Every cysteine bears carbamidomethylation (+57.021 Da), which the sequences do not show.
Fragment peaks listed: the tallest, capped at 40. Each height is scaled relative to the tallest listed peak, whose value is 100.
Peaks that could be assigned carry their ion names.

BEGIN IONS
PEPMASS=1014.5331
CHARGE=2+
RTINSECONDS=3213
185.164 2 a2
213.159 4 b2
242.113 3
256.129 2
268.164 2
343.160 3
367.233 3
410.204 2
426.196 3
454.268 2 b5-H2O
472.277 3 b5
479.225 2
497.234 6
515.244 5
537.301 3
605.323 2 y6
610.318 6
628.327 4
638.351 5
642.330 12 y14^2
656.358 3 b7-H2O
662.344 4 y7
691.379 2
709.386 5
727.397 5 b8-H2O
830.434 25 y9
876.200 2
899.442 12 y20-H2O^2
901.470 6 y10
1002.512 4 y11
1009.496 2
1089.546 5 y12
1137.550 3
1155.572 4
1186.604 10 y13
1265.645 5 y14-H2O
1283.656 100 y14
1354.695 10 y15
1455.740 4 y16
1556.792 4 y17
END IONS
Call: LVSTATTAPPSTAPAGSGSVQK
Match confidence: 99%
Modifications: none; Monoisotopic mass: 2027.0535 Da; Precursor mass error: -0.9 ppm; Intensity explained: 77%; Bonds covered: 12 of 21; Source protein: Transcription initiation factor TFIID subunit 6 (Taf6, Q62311); Species: Mus musculus; Order not shown by the fragments: L1-V2, S3-A5, P14-A15, S17-K22

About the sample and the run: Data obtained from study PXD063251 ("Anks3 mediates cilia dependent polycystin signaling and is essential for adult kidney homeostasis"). Taxon: Mus musculus. The sample: strain: Pkd1 flox/flox; Pax8rtTA; TetOCre; material: primary kidney cell culture; extract: anti-Anks3 immunoprecipitate, 75 kDa gel band. Protease for the digest: trypsin. Instrument of acquisition: Q Exactive Plus.